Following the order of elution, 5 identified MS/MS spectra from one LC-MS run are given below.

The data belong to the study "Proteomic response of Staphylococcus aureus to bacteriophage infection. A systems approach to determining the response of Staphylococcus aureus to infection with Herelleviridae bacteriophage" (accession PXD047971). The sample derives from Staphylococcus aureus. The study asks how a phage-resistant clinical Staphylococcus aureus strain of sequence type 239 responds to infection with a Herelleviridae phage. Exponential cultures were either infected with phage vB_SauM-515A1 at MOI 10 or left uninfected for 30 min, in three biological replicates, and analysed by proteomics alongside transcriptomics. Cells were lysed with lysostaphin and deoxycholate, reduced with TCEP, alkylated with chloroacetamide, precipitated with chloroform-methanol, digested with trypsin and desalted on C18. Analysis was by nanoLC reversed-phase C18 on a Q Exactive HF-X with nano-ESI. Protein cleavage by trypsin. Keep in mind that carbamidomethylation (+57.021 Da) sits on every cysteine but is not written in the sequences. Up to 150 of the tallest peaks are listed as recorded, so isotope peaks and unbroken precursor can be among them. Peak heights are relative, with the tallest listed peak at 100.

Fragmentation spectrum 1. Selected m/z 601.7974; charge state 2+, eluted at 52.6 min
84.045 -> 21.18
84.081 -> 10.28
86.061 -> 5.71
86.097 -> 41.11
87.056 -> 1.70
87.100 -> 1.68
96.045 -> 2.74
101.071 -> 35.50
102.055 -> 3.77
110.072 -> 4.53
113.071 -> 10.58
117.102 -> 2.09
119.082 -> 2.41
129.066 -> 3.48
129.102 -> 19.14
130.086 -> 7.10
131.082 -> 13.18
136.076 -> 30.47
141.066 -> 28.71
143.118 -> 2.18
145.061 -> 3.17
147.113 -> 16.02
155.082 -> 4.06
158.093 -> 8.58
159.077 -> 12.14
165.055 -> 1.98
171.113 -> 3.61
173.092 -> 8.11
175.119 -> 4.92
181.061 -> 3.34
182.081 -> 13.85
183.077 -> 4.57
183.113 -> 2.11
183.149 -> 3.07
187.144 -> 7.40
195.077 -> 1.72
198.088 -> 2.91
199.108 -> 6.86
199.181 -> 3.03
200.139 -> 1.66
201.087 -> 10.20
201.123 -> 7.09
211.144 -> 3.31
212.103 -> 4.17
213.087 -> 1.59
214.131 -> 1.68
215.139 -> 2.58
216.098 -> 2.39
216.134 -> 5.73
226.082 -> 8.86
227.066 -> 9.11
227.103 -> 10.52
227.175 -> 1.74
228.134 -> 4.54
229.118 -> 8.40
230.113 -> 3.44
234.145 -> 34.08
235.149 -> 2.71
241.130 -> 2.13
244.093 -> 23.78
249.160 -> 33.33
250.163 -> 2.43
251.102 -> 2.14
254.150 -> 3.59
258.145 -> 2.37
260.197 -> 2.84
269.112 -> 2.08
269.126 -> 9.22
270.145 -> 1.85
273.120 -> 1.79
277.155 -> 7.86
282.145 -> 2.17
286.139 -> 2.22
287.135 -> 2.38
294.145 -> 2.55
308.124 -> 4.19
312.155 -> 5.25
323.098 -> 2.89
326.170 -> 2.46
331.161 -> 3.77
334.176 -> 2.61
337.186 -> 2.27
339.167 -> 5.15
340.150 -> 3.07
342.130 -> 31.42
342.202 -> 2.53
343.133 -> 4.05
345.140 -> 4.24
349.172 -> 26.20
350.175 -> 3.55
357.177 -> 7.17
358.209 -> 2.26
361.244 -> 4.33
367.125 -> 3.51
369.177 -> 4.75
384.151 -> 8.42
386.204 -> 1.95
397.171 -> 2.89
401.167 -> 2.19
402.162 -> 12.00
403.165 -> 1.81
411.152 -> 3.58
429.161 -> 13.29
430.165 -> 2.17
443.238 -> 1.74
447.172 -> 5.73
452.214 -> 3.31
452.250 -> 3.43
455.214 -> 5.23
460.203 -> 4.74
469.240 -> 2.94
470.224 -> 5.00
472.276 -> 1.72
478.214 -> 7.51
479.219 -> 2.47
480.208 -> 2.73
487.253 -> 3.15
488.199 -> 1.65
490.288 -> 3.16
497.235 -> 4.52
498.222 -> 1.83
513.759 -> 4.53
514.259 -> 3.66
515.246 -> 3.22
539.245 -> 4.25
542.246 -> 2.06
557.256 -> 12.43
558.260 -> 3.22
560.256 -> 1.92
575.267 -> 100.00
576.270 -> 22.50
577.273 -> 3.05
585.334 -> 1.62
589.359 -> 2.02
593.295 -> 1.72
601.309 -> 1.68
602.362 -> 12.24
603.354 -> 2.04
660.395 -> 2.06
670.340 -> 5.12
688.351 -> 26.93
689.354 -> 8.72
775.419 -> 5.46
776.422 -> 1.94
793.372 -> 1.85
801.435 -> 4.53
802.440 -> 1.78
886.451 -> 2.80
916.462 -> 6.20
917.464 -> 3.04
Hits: {"GTQDILPEDSK": 0.99}
Mods: none
Precursor error: -2.0 ppm
Labelled peaks: y5 = 575.27; imm. L/I = 86.10; imm. Q = 101.07; y2 = 234.15; int PED = 342.13; b2-H2O = 141.07; y6 = 688.35; y3 = 349.17; int QD = 244.09; y5 isotope = 576.27; imm. E-H2O = 84.05; y1-H2O = 129.10; y1 = 147.11; int PEDS = 429.16; a2 = 131.08; y5-H2O = 557.26; b2 = 159.08; b4 = 402.16; int PE = 227.10; imm. K-NH3 = 84.08; b3-H2O = 269.13; y6 isotope = 689.35; b4-H2O = 384.15; int DI = 229.12; y4 = 478.21; int QDI = 357.18; y1-NH3 = 130.09; int DI-CO = 201.12; int PE-CO = 199.11; y8 = 916.46; y2-H2O = 216.13; int LPED = 455.21; y6-H2O = 670.34; y4-H2O = 460.20; y7 = 801.44; y9-H2O^2 = 513.76; b5-H2O = 497.24; int TQD = 345.14; int TQ-H2O = 212.10; int PED isotope = 343.13; y3-H2O = 331.16; imm. E = 102.06; y9-H2O^2 isotope = 514.26; y3 isotope = 350.18; int TQ = 230.11; int LP = 211.14; b5 = 515.25; y5-H2O isotope = 558.26; a5 = 487.25; int LP-CO = 183.15; y5 2nd isotope = 577.27; y8 isotope = 917.46; int IL-CO = 199.18; y2 isotope = 235.15; int DIL = 342.20; y4 isotope = 479.22; int QD-CO = 216.10; b3 = 287.14; int PEDS isotope = 430.17; b5-NH3 = 498.22; b4 isotope = 403.17; y7 isotope = 802.44; int IL = 227.18; imm. L/I isotope = 87.10

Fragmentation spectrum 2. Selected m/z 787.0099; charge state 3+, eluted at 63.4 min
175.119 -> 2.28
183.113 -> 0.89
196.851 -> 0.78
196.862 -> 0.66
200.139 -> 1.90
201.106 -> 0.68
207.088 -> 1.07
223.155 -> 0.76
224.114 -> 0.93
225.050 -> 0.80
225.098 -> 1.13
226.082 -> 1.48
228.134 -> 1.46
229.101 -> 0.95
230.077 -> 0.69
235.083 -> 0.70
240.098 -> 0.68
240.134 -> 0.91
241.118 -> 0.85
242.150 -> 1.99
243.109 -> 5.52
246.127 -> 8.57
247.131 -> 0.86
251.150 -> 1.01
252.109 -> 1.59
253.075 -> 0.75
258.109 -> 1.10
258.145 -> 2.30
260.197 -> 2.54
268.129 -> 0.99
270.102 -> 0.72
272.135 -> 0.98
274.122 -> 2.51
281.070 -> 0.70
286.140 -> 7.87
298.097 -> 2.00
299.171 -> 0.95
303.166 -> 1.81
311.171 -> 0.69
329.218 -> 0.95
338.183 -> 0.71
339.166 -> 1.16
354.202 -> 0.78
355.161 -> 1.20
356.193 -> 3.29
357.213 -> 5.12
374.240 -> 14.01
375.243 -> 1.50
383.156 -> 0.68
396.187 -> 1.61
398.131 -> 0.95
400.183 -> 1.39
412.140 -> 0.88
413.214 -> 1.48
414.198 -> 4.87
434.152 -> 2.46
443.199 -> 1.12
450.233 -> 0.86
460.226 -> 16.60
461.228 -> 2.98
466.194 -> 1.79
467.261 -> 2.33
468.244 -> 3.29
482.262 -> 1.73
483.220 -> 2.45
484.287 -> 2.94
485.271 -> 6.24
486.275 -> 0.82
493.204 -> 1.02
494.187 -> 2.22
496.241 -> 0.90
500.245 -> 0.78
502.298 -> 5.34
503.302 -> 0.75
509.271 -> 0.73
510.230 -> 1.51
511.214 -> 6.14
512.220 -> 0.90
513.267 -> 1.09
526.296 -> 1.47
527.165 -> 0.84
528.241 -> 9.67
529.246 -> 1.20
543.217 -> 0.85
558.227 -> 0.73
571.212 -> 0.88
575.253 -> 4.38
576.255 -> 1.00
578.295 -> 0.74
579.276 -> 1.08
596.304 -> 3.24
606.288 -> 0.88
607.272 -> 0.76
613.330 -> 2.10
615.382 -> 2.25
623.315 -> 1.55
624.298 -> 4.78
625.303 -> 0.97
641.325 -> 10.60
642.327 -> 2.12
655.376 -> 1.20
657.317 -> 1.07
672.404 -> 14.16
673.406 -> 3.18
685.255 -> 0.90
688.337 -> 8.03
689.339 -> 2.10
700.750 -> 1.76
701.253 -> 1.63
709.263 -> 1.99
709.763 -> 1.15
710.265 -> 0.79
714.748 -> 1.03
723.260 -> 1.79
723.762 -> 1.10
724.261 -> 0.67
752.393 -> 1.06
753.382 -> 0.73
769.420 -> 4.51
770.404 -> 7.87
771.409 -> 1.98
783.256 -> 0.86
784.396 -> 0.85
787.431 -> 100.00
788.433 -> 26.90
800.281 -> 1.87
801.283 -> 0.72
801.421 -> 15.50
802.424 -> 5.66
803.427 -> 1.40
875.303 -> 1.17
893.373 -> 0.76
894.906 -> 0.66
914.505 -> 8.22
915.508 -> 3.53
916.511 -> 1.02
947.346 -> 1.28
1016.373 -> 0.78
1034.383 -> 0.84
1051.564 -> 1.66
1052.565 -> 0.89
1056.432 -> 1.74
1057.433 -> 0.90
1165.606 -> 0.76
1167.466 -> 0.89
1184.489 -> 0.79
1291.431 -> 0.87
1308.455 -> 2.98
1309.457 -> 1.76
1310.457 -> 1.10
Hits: {"CLCHNDFSCNHLLLDGNNR": 0.99}
Mods: only the fixed ones
Precursor error: +1.1 ppm
Labelled peaks: y4 = 460.23; y7 = 801.42; a2 = 246.13; y8 = 914.51; y6 = 688.34; int LDG = 286.14; y7 isotope = 802.42; y5 = 575.25; y8 isotope = 915.51; b10 = 1308.46; y4 isotope = 461.23; b2 = 274.12; b3 = 434.15; y1 = 175.12; y6 isotope = 689.34; b6 = 800.28; b11^2 = 723.26; b10 isotope = 1309.46; y9 = 1051.56; y7 2nd isotope = 803.43; int LDGN = 400.18; b7 = 947.35; y4-NH3 = 443.20; b11^2 isotope = 723.76; b10 2nd isotope = 1310.46; b11-NH3^2 = 714.75; y8 2nd isotope = 916.51; y5 isotope = 576.26; y2-NH3 = 272.14; b5 = 685.26; y9 isotope = 1052.57; int CHN = 412.14; b4 = 571.21; b10-NH3 = 1291.43; a2 isotope = 247.13; b6-NH3 = 783.26; a4 = 543.22; y7-NH3 = 784.40; int CHND = 527.17; b8 = 1034.38; b8-H2O = 1016.37; y10 = 1165.61; y5-NH3 = 558.23; b6 isotope = 801.28; b11^2 2nd isotope = 724.26; y15^2 = 894.91

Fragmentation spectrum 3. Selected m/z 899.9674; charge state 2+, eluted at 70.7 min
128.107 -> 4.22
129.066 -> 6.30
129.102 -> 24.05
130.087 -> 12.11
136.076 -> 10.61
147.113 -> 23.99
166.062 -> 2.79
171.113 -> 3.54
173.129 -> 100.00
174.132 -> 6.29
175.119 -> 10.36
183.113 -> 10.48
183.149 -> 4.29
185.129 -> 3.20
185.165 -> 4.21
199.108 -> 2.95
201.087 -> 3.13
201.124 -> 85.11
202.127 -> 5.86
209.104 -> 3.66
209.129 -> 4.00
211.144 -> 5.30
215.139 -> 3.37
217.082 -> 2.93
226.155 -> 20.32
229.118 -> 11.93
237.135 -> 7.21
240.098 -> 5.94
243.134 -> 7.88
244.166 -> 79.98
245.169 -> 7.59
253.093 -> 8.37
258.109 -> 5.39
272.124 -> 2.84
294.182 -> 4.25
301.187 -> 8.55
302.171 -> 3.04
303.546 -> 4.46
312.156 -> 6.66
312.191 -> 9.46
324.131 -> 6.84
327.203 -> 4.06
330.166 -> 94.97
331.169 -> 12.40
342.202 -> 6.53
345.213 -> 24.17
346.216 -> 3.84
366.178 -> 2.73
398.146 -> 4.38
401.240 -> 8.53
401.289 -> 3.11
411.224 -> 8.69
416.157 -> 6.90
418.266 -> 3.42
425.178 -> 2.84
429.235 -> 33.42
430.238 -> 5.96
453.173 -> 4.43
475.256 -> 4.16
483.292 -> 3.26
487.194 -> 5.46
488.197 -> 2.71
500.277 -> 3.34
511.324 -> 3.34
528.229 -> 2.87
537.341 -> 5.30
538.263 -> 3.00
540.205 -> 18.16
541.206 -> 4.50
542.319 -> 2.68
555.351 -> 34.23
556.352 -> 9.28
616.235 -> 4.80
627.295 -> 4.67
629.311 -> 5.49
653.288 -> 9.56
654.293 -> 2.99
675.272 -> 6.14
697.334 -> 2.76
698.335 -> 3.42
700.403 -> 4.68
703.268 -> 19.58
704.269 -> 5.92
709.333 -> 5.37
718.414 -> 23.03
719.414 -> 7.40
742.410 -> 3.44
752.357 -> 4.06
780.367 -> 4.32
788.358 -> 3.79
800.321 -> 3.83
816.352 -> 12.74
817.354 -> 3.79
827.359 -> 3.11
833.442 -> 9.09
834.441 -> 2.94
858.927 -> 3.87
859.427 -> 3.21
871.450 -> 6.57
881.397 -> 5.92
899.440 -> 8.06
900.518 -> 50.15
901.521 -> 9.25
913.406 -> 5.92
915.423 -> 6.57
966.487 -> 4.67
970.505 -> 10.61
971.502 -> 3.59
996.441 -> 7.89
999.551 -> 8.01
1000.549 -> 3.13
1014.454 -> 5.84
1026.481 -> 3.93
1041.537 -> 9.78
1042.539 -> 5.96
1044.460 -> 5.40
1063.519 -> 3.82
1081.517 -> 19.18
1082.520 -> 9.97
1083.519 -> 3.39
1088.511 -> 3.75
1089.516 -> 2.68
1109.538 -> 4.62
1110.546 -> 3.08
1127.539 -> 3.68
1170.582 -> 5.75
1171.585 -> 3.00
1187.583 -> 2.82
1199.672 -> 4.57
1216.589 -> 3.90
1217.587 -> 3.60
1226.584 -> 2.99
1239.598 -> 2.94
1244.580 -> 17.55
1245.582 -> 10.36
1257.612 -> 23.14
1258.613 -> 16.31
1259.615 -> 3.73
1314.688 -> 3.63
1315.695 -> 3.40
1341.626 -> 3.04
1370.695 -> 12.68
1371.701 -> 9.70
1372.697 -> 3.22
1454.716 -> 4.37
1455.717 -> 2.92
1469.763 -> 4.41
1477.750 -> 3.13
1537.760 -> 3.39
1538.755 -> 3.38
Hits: {"SIEVISEAHDYPITPK": 0.99}
Mods: none
Precursor error: +3.0 ppm
Labelled peaks: a2 = 173.13; b3 = 330.17; b2 = 201.12; y2 = 244.17; y5 = 555.35; b4 = 429.24; y3 = 345.21; y1-H2O = 129.10; y1 = 147.11; y11 = 1257.61; y6 = 718.41; y2-H2O = 226.16; b10 = 1081.52; b11 = 1244.58; y11 isotope = 1258.61; y12 = 1370.70; b3 isotope = 331.17; y1-NH3 = 130.09; int EV = 229.12; imm. Y = 136.08; y8 = 970.51; b2-H2O = 183.11; b11 isotope = 1245.58; b10 isotope = 1082.52; y9 = 1041.54; y12 isotope = 1371.70; int PIT = 312.19; y5 isotope = 556.35; y7 = 833.44; b4-H2O = 411.22; a4 = 401.24; int HD = 253.09; int IE = 243.13; y2 isotope = 245.17; y6 isotope = 719.41; int HDY = 416.16; int AHD = 324.13; b3-H2O = 312.16; int IEV = 342.20; a2 isotope = 174.13; b4 isotope = 430.24; y9 isotope = 1042.54; b2 isotope = 202.13; y10 = 1170.58; y11^2 = 629.31; int AHDY = 487.19; int PI = 211.14; y5-H2O = 537.34; y6-H2O = 700.40; b9 = 966.49; int EAHD = 453.17; y13 = 1469.76; b13 = 1454.72; int PI-CO = 183.15; int PIT-H2O = 294.18; int YPIT = 475.26; y3-H2O = 327.20; a11 = 1216.59; y3 isotope = 346.22; y11 2nd isotope = 1259.62; int AH = 209.10; a11 isotope = 1217.59; y8 isotope = 971.50; int TP-CO = 171.11; b14-H2O = 1537.76; b10 2nd isotope = 1083.52; b14-H2O isotope = 1538.76; int IT = 215.14; y12 2nd isotope = 1372.70; int EA = 201.09; b12 = 1341.63; a3 = 302.17; y10 isotope = 1171.59; int TP = 199.11; y7 isotope = 834.44; y11-H2O = 1239.60; int SE = 217.08; b13 isotope = 1455.72; int SEAH = 425.18; int AHDY isotope = 488.20; b5 = 542.32

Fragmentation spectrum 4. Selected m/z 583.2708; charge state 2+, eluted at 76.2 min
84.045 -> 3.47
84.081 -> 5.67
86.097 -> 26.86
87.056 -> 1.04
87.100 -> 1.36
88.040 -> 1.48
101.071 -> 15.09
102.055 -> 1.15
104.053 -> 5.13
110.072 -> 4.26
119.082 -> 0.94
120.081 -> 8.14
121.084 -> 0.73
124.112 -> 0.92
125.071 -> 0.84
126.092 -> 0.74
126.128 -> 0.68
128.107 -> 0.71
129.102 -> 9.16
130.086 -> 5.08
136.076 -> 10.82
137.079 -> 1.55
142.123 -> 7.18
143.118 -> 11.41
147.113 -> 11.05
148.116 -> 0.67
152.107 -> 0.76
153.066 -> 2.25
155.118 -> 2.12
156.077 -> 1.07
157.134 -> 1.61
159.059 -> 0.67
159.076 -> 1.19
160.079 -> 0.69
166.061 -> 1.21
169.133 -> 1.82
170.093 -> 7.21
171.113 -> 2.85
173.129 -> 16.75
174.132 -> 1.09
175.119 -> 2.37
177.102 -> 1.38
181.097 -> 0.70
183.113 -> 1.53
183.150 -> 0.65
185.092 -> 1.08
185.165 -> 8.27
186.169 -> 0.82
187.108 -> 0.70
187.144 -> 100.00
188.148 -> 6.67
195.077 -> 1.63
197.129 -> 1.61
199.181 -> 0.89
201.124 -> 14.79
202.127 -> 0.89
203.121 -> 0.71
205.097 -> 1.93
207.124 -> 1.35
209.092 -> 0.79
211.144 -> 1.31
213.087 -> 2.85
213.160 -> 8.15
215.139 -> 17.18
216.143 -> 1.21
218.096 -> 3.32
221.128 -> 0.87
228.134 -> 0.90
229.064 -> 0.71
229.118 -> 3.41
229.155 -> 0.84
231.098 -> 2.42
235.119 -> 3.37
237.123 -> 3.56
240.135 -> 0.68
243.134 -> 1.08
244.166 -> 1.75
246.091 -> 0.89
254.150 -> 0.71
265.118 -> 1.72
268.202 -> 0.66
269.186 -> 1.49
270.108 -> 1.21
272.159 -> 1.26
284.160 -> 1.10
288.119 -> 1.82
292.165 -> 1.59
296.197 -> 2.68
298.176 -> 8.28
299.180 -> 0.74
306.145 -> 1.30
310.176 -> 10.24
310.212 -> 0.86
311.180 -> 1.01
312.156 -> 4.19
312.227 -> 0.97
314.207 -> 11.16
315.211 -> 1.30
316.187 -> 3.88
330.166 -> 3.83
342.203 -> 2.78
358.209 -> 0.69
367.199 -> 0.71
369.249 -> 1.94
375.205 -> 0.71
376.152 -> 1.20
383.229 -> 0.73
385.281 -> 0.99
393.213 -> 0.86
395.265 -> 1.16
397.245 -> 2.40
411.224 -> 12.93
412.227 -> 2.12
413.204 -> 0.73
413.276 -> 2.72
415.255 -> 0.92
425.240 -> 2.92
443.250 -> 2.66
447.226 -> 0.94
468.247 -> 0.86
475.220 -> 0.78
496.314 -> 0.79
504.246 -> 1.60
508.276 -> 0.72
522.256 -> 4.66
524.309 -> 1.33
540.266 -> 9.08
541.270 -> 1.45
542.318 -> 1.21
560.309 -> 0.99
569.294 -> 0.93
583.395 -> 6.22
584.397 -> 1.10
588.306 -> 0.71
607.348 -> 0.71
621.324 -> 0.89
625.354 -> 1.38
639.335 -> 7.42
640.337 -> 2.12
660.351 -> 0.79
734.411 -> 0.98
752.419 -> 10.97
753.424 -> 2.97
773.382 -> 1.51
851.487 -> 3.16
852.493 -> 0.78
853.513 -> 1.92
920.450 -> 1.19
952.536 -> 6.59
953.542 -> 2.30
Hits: {"NMFGFTGTYK": 0.90}
Mods: none
Precursor error: -0.3 ppm
Labelled peaks: y3 = 411.22; y1 = 147.11; imm. Y = 136.08; y2 = 310.18; y1-H2O = 129.10; imm. F = 120.08; imm. K-NH3 = 84.08; imm. M = 104.05; y1-NH3 = 130.09; a2 = 218.10; y3 isotope = 412.23; y2-H2O = 292.17; imm. Y isotope = 137.08; y7 = 773.38; y8 = 920.45; a1 = 87.06; y2 isotope = 311.18; y5 = 569.29; b2 = 246.09; y4 = 468.25; y3-H2O = 393.21; imm. F isotope = 121.08; b2-NH3 = 229.06; y1 isotope = 148.12
Probably co-isolated: TITVLVETYK (2+), giving b2 = 215.14; b3 = 316.19; b4 = 415.26; y4 = 540.27; y5 = 639.34; y6 = 752.42; y7 = 851.49; y8 = 952.54

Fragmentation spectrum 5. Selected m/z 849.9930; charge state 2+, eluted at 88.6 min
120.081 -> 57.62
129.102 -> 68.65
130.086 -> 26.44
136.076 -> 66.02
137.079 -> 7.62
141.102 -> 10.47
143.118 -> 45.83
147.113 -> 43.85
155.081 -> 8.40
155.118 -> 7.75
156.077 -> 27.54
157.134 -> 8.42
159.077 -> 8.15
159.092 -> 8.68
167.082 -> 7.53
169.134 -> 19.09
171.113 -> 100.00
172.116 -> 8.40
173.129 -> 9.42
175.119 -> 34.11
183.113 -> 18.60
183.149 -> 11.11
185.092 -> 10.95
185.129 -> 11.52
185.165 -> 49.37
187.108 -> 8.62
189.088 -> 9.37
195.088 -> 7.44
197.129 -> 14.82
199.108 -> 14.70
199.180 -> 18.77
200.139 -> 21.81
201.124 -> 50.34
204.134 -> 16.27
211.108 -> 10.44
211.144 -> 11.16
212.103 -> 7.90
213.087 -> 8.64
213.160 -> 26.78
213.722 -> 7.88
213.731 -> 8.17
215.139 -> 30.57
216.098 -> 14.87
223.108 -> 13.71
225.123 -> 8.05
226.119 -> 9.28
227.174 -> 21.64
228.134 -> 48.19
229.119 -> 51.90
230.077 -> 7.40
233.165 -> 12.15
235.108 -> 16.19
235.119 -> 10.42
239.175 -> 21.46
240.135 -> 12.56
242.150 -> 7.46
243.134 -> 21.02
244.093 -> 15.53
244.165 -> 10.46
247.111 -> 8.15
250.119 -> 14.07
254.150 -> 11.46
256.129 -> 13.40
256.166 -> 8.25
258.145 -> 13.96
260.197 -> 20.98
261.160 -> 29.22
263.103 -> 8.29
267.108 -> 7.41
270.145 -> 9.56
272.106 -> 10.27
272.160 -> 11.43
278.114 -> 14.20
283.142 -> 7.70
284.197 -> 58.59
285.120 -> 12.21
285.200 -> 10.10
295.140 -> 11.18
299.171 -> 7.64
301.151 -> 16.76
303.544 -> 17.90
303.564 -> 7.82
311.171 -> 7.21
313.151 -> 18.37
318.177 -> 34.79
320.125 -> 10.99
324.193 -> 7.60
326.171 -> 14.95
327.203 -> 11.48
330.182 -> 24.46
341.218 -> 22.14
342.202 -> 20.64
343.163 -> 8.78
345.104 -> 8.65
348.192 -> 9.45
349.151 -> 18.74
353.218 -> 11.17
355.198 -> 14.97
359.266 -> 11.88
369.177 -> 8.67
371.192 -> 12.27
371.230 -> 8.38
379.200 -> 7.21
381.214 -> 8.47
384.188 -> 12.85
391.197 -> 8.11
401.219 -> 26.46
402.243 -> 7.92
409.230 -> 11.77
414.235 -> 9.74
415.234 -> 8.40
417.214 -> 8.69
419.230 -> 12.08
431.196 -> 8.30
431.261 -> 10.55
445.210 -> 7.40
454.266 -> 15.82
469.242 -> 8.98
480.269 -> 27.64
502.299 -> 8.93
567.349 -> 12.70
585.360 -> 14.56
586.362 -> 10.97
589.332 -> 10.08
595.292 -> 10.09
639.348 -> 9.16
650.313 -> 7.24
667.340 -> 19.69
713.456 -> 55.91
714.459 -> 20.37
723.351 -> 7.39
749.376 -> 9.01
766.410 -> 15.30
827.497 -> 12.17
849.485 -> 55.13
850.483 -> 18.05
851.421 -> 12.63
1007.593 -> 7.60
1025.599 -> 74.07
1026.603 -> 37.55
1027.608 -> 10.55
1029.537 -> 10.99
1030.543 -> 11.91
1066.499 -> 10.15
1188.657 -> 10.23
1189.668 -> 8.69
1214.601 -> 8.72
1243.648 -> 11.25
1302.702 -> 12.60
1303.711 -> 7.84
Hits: {"AVLLNYPTNPTGVVLK": 0.99}
Mods: none
Precursor error: -0.1 ppm
Labelled peaks: b2 = 171.11; y10 = 1025.60; y1-H2O = 129.10; imm. Y = 136.08; b3 = 284.20; y7 = 713.46; a2 = 143.12; y1 = 147.11; y10 isotope = 1026.60; y1-NH3 = 130.09; int LLN = 341.22; y2 = 260.20; y7 isotope = 714.46; int PTN = 313.15; int PTGVV = 454.27; int PTGV = 355.20; int TGV = 258.15; int PTG = 256.13; int PTGVVL = 567.35; y12 = 1302.70; int TGV-H2O = 240.14; y8 = 827.50; y3 = 359.27; int PTN-H2O = 295.14; y10 2nd isotope = 1027.61; y11 = 1188.66; b3 isotope = 285.20; y11 isotope = 1189.67; b2 isotope = 172.12; int GVV = 256.17; int LNY = 391.20; y12 isotope = 1303.71; imm. Y isotope = 137.08; y10-H2O = 1007.59